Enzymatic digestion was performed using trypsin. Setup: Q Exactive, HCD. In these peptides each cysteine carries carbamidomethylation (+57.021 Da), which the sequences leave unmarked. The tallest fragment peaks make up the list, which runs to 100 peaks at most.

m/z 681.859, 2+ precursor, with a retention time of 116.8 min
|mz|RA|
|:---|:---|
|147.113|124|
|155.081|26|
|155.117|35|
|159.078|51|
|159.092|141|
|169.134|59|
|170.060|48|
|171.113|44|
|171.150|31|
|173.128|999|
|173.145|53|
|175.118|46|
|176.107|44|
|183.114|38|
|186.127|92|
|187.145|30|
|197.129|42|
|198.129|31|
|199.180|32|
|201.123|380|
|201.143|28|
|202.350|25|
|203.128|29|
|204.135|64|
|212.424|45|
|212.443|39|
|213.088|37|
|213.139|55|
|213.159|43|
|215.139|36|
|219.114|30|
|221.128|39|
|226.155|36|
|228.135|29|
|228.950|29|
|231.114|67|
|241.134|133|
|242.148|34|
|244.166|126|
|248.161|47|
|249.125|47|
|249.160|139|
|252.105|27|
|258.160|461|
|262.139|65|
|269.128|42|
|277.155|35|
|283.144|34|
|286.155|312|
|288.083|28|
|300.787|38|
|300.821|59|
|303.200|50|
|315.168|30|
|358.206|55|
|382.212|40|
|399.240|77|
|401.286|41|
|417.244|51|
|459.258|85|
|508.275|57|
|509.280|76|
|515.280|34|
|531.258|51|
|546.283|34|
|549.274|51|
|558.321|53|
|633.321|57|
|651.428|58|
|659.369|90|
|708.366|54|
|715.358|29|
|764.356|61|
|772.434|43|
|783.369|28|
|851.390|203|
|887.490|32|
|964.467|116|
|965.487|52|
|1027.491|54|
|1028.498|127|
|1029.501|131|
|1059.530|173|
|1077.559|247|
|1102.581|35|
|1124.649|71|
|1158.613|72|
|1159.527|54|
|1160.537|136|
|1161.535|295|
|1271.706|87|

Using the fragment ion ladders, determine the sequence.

From precursor m/z 681.859 and charge 2+, the neutral mass comes to 1361.703 Da.

y series read C-terminus first; origin at water plus a proton (19.018):
y1 147.113: +128.095 = K
y2 204.135: +57.022 = G
y3 303.200: +99.065 = V
y4 417.244: +114.044 = N
y5 546.283: +129.039 = E
y6 633.321: +87.038 = S
y7 764.356: +131.035 = M
y8 851.390: +87.034 = S
y9 964.467: +113.077 = L/I
y10 1077.559: +113.092 = L/I
Beyond the last y ion, up to the whole peptide (MH+): 285.15 = possibly E + R, or V + W (order not shown)

For the b series, read from the N-terminus and start from a proton (1.007):
b2 286.155: +285.148 = possibly E + R, or V + W (order not shown)
b3 399.240: +113.085 = L/I

From these steps alone: (285.148 Da)LLSMSENVGK. I and L are not distinguished.

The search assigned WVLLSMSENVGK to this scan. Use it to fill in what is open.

WV weighs 285.148, for the gap of 285.148.
The peptide's calculated mass is 1361.701 Da.

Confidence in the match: 0.99
Identified fragments:
| m/z | ion |
|---|---|
| 147.11 | y1 |
| 204.14 | y2 |
| 303.20 | y3 |
| 417.24 | y4 |
| 546.28 | y5 |
| 633.32 | y6 |
| 764.36 | y7 |
| 851.39 | y8 |
| 964.47 | y9 |
| 1077.56 | y10 |
| 286.16 | b2 |
| 399.24 | b3 |
| 1059.53 | y10-H2O |
| 1158.61 | y11-H2O |
| 258.16 | a2 |
| 159.09 | imm W |